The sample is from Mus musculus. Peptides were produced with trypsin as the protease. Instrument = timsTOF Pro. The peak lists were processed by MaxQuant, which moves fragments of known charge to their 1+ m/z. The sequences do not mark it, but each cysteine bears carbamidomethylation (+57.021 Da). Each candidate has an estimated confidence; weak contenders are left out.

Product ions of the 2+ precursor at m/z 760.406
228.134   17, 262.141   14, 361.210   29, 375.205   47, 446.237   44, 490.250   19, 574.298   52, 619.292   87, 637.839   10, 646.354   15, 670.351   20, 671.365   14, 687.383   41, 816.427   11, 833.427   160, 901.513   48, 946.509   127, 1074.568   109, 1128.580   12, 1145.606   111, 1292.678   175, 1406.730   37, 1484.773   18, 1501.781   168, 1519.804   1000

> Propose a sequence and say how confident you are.
LNFAQLK(hib)EEVDK
Probability correct: 90%
Not ruled out: none found

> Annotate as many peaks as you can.
  228.134 b2
  262.141 y2
  361.210 y3
  375.205 b3
  446.237 b4
  490.250 y4
  574.298 b5
  619.292 y5
  637.839 y10-H2O^2
  670.351 b6-NH3
  687.383 b6
  833.427 y6
  901.513 b7
  946.509 y7
  1074.568 y8
  1128.580 y9-NH3
  1145.606 y9
  1292.678 y10
  1406.730 y11
  1519.804 prec

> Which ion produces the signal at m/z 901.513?
It is b7 at m/z 901.513: the first 7 residues (LNFAQLK), charge 1+.

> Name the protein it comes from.
Medium-chain acyl-CoA ligase ACSF2, mitochondrial (Acsf2, Q8VCW8), residues 100 to 111.